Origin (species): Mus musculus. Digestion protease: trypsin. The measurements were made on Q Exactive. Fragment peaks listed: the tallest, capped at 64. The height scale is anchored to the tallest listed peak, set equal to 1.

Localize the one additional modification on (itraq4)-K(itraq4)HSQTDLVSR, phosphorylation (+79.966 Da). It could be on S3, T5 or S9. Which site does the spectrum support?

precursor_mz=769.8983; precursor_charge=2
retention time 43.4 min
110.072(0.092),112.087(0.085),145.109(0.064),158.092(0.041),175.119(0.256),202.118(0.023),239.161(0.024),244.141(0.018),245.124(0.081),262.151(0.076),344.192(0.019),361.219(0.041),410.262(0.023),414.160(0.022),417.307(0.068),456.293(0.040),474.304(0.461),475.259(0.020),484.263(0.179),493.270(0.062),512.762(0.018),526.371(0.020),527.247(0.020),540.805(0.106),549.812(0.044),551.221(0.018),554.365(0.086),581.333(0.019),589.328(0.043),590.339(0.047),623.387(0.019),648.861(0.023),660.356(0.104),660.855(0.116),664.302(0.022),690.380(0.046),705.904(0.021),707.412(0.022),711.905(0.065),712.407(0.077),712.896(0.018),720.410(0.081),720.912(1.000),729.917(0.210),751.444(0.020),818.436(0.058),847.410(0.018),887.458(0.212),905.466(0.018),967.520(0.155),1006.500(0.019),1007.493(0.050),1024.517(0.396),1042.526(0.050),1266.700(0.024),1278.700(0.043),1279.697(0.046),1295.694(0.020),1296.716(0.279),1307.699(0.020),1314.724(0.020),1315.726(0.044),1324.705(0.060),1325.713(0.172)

The modification resides on S3; written in full, (itraq4)-K(itraq4)HS(ph)QTDLVSR. y(6) at 690.380 and y(7) at 818.436 will fit S3 but will not fit T5. The signal assigned to y(2) at 262.151, y(4) at 474.304 and y(7) at 818.436 is compatible with S3 and not with S9.

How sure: near certain, 99%
Peak labels: 175.119 [y(1) +R], 262.151 [y(2) +S], 361.219 [y(3) +V], 474.304 [y(4) +L], 589.328 [y(5) +D], 690.380 [y(6) +T], 818.436 [y(7) +Q], 417.307 [b(1) +(itraq4)-K(itraq4)], 554.365 [b(2) +H], 158.092 [y(1)-NH3], 244.141 [y(2)-H2O], 245.124 [y(2)-NH3], 344.192 [y(3)-NH3], 456.293 [y(4)-H2O], 887.458 [y(8)-H3PO4], 1024.517 [y(9)-H3PO4], 512.762 [y(9)-H3PO4++], 623.387 [b(3)-H3PO4], 751.444 [b(4)-H3PO4], 967.520 [b(6)-H3PO4], 484.263 [b(6)-H3PO4++], 540.805 [b(7)-H3PO4++], 590.339 [b(8)-H3PO4++], 1266.700 [b(9)-H3PO4], 526.371 [a(2)], 720.912 [precursor-H3PO4++], 110.072 [imm(H)], 112.087 [imm(R-NH3)], 145.109 [whole tag]